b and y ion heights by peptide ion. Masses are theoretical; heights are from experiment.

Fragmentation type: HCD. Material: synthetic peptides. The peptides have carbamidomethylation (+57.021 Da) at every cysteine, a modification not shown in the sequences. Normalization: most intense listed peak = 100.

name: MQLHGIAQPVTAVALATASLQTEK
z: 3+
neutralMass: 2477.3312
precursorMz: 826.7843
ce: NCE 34
mz_array: [147.113,260.106,276.155,377.203,440.229,488.755,505.262,510.249,538.289,566.814,567.271,588.813,618.346,624.332,673.866,680.355,705.378,709.385,751.392,776.415,877.463,879.451,948.500,1061.584,1075.572,1132.621,1176.619,1231.689,1247.656,1302.726,1346.725,1403.774,1417.762]
intensity_array: [11,4,5,19,10,16,15,7,11,2,5,25,15,21,12,12,35,10,20,30,55,100,49,29,15,28,5,4,18,5,5,7,7]
annotation: ["y1+","b2+","y2+","y3+","b8++","b9++","y4+","b4+","b10++","y11++","b5+","b11++","y5+","b12++","b13++","b6+","y6+","b14++","b7+","y7+","y8+","b8+","y9+","y10+","b10+","y11+","b11+","y12+","b12+","y13+","b13+","y14+","b14+"]

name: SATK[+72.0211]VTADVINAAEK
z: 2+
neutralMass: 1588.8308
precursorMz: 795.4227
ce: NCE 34
mz_array: [147.113,159.076,260.124,276.155,347.193,418.230,460.240,532.273,559.309,645.357,744.425,859.452,930.489,1031.537,1130.605,1330.721]
intensity_array: [8,15,6,5,11,13,13,27,7,17,13,22,26,100,55,7]
annotation: ["y1+","b2+","b3+","y2+","y3+","y4+","b4+","y5+","b5+","y6+","y7+","y8+","y9+","y10+","y11+","y12+"]

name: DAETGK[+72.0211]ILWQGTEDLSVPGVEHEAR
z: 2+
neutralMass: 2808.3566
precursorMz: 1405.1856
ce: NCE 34
mz_array: [175.119,187.071,246.156,316.114,417.162,474.183,512.258,641.300,674.299,787.383,798.387,894.443,993.511,1080.543,1193.627,1308.654,1595.766]
intensity_array: [22,10,13,11,6,5,20,9,22,14,6,100,5,20,21,9,17]
annotation: ["y1+","b2+","y2+","b3+","b4+","b5+","y4+","y5+","b6+","b7+","y15++","y8+","y9+","y10+","y11+","y12+","y15+"]

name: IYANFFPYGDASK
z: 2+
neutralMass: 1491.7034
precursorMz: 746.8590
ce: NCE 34
mz_array: [147.113,234.145,277.155,305.182,348.192,369.177,420.209,462.235,477.230,573.267,609.303,640.294,737.346,884.415,1031.483,1145.526,1216.563,1379.627]
intensity_array: [4,5,30,7,5,2,4,2,17,1,1,8,100,35,12,11,20,3]
annotation: ["y1+","y2+","b2+","y3+","b3+","y7++","y4+","b4+","y5+","y10++","b5+","y6+","y7+","y8+","y9+","y10+","y11+","y12+"]